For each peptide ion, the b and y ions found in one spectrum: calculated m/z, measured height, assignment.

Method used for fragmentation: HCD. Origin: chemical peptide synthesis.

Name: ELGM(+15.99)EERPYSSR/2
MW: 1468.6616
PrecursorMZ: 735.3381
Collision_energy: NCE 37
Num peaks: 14
175.12 484 y1
243.13 127 b2
262.15 100 y2
300.16 74 b3
349.18 110 y3
383.20 466 y6²⁺
447.73 619 y7²⁺
512.25 213 y4
609.30 999 y5
670.82 44 y11²⁺
765.40 39 y6
861.38 30 b7
894.44 29 y7
1121.49 54 b9

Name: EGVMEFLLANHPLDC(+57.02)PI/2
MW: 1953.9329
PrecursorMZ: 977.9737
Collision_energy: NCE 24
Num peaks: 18
229.15 999 y2
286.14 216 b3
389.19 333 y3
417.18 121 b4
546.22 120 b5
693.29 119 b6
714.35 270 y6
783.88 156 b14²⁺
806.38 243 b7
919.46 140 b8
965.45 375 y8
1036.49 889 y9
1149.57 756 y10
1241.60 160 b11
1262.66 266 y11
1409.72 362 y12
1566.76 137 b14
1726.79 306 b15

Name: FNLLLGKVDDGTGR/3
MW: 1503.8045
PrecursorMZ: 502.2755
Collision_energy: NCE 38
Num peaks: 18
175.12 112 y1
232.14 37 y2
262.12 986 b2
333.19 37 y3
375.20 166 b3
390.21 951 y4
424.22 181 y8²⁺
452.73 351 y9²⁺
488.29 7 b4
505.24 579 y5
509.27 269 y10²⁺
565.81 97 y11²⁺
620.26 878 y6
719.33 999 y7
847.43 114 y8
904.45 638 y9
1017.53 224 y10
1130.62 46 y11

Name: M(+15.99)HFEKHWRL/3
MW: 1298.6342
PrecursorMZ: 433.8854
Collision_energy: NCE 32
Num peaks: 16
132.10 63 y1
285.10 167 b2
288.20 95 y2
306.17 682 y4²⁺
345.16 65 b5²⁺
370.22 146 y5²⁺
432.17 60 b3
434.74 40 y6²⁺
474.28 999 y3
508.28 287 y7²⁺
561.21 32 b4
576.81 162 y8²⁺
611.34 660 y4
739.44 163 y5
868.48 115 y6
1015.55 81 y7

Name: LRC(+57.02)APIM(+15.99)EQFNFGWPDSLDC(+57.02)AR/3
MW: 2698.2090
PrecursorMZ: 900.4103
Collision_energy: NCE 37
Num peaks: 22
175.12 194 y1
246.16 58 y2
270.19 62 b2
299.66 59 b5²⁺
406.19 515 y3
429.72 55 b7²⁺
430.22 99 b3
467.21 97 y8²⁺
501.26 164 b4
521.21 197 y4
598.31 102 b5
711.40 278 b6
721.33 584 y6
762.36 72 b12²⁺
836.36 218 y7
858.43 118 b7
933.41 999 y8
987.48 84 b8
1115.53 89 b9
1119.49 71 y9
1176.51 253 y10
1323.58 84 y11

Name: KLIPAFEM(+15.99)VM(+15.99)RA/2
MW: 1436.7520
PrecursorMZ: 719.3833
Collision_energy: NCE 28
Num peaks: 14
242.19 214 b2
355.27 999 b3
393.19 19 y3
452.32 23 b4
542.25 315 y9²⁺
598.79 115 y10²⁺
639.30 58 y5
768.34 41 y6
799.47 19 b7
915.41 38 y7
986.44 61 y8
1083.50 931 y9
1196.58 60 y10
1309.66 24 y11

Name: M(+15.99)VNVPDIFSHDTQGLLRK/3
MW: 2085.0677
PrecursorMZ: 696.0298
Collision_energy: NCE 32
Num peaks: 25
147.11 194 y1
247.11 311 b2
303.21 32 y2
361.15 287 b3
416.30 26 y3
460.22 112 b4
534.30 48 y9²⁺
577.82 69 y10²⁺
586.40 39 y5
651.35 115 y11²⁺
707.89 176 y12²⁺
765.41 74 y13²⁺
813.93 999 y14²⁺
815.51 141 y7
863.47 111 y15²⁺
920.49 167 y16²⁺
930.54 119 y8
932.45 38 b8
970.02 28 y17²⁺
1067.60 83 y9
1154.63 130 y10
1301.70 82 y11
1414.78 22 y12
1529.81 19 y13
1626.86 31 y14

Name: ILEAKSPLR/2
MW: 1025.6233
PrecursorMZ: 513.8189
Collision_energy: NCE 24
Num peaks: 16
175.12 112 y1
227.18 672 b2
336.21 75 y6²⁺
356.22 309 b3
385.26 126 y3
400.73 822 y7²⁺
427.26 224 b4
457.28 844 y8²⁺
472.29 586 y4
555.35 90 b5
600.38 357 y5
642.38 65 b6
671.42 558 y6
800.46 999 y7
852.52 71 b8
913.55 65 y8

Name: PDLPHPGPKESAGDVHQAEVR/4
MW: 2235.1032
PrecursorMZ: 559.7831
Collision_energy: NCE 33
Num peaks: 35
175.12 89 y1
213.09 493 b2
274.19 200 y2
326.17 128 b3
370.20 238 y6²⁺
403.23 46 y3
419.73 295 y7²⁺
423.22 32 b4
474.27 169 y4
505.75 24 y9²⁺
508.26 24 y14³⁺
541.27 33 y10²⁺
559.62 408 y16³⁺
560.28 999 b5
584.79 54 y11²⁺
588.29 35 b17³⁺
602.33 322 y5
605.30 152 y17³⁺
637.65 235 y18³⁺
642.32 22 b13²⁺
649.31 75 y12²⁺
675.35 192 y19³⁺
699.84 134 b14²⁺
713.36 47 y13²⁺
713.69 200 y20³⁺
714.36 204 b7
739.38 120 y6
749.37 65 b15²⁺
761.88 68 y14²⁺
790.39 68 y15²⁺
817.90 30 b16²⁺
838.45 30 y7
838.92 468 y16²⁺
1010.50 31 y9
1168.57 26 y11

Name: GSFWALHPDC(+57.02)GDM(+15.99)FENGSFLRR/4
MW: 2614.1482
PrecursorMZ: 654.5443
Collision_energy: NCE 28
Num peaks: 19
145.06 56 b2
175.12 23 y1
292.13 29 b3
425.24 48 y7²⁺
478.21 31 b4
549.25 33 b5
563.29 38 y9²⁺
606.26 144 y15³⁺
636.81 93 y10²⁺
651.95 204 y16³⁺
689.64 69 y17³⁺
694.32 18 y11²⁺
713.32 776 y18³⁺
775.35 999 y19³⁺
802.85 65 y13²⁺
824.37 275 y20³⁺
860.36 25 y14²⁺
908.89 426 y15²⁺
977.42 47 y16²⁺